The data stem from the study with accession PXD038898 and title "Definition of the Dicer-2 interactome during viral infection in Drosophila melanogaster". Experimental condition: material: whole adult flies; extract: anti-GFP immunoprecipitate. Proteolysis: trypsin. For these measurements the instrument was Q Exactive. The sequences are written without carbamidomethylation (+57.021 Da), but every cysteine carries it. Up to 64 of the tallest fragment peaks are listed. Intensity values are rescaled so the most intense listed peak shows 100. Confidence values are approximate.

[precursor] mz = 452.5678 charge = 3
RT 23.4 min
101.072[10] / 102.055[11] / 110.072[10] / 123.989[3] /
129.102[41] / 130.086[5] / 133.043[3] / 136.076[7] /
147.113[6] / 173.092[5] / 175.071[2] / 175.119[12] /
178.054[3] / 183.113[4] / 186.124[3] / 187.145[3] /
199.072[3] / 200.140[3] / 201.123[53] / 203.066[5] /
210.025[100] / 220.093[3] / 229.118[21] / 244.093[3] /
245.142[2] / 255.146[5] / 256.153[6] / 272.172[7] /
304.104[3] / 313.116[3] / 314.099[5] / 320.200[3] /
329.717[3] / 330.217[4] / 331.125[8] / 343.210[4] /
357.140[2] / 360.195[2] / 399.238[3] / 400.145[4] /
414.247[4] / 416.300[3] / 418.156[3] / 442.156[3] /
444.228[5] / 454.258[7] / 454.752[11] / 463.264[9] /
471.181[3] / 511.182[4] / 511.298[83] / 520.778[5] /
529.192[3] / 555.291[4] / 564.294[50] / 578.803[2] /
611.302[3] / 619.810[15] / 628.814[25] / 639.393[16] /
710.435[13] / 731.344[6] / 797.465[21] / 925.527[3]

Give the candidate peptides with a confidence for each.
VESDQSAKPAAPR (almost certain, 99%)

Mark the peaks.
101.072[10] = Imm-Q / 102.055[11] = Imm-E / 110.072[10] = ? / 123.989[3] = ? /
129.102[41] = ? / 130.086[5] = ? / 133.043[3] = ? / 136.076[7] = ? /
147.113[6] = ? / 173.092[5] = ? / 175.071[2] = internal SD-CO / 175.119[12] = y1 /
178.054[3] = ? / 183.113[4] = ? / 186.124[3] = ? / 187.145[3] = ? /
199.072[3] = ? / 200.140[3] = internal AK / 201.123[53] = a2 / 203.066[5] = internal SD /
210.025[100] = ? / 220.093[3] = ? / 229.118[21] = b2 / 244.093[3] = internal DQ /
245.142[2] = ? / 255.146[5] = y2-NH3 / 256.153[6] = y5^2 / 272.172[7] = y2 /
304.104[3] = ? / 313.116[3] = internal SDQ-H2O / 314.099[5] = ? / 320.200[3] = y6^2 /
329.717[3] = ? / 330.217[4] = ? / 331.125[8] = internal SDQ / 343.210[4] = y3 /
357.140[2] = ? / 360.195[2] = ? / 399.238[3] = y8^2 / 400.145[4] = ? /
414.247[4] = y4 / 416.300[3] = ? / 418.156[3] = internal SDQS / 442.156[3] = ? /
444.228[5] = ? / 454.258[7] = y9-H2O^2 / 454.752[11] = y9-NH3^2 / 463.264[9] = y9^2 /
471.181[3] = ? / 511.182[4] = ? / 511.298[83] = y5 / 520.778[5] = y10^2 /
529.192[3] = ? / 555.291[4] = y11-H2O^2 / 564.294[50] = y11^2 / 578.803[2] = ? /
611.302[3] = ? / 619.810[15] = y12-H2O^2 / 628.814[25] = y12^2 / 639.393[16] = y6 /
710.435[13] = y7 / 731.344[6] = ? / 797.465[21] = y8 / 925.527[3] = y9

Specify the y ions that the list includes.
y1, y2, y3, y4, y5, y6, y7, y8, y9, y10, y11 and y12.